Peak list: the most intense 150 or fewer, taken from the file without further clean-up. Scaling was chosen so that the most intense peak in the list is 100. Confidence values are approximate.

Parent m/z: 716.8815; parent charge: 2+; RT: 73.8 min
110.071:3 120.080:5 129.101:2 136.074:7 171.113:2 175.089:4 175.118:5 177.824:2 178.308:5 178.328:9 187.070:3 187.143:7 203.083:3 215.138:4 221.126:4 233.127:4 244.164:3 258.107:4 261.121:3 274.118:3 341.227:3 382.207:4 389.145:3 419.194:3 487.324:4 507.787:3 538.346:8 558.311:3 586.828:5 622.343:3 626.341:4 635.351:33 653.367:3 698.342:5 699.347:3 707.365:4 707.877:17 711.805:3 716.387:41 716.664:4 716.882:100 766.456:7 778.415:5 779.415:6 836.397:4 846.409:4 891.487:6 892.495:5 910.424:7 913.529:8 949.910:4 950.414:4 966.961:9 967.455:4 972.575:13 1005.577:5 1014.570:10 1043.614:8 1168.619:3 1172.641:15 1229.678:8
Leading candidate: YPGTTFIDHLLR (prob. 95%)
Mods: none
Chemical formula: C67H101N17O18
Peak annotations:
imm(H) 110.071
imm(F) 120.080
imm(Y) 136.074
y1 175.118
a2 233.127
b2 261.121
b4 419.194
y8^2 507.787
y4 538.346
y9^2 558.311
y10^2 586.828
y11-H2O^2 626.341
y11^2 635.351
y5 653.367
parent-H2O^2 707.877
parent^2 716.882
y6 766.456
y7 913.529
y8 1014.570
y10 1172.641

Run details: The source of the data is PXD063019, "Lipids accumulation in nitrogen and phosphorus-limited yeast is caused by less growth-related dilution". Species in the dataset: Yarrowia lipolytica and Rhodotorula toruloides. The sample: strain: IFO0880; material: cells; method: label-free data-dependent acquisition, Orbitrap Fusion Lumos. Cleaved with trypsin. Spectra were acquired by HCD fragmentation.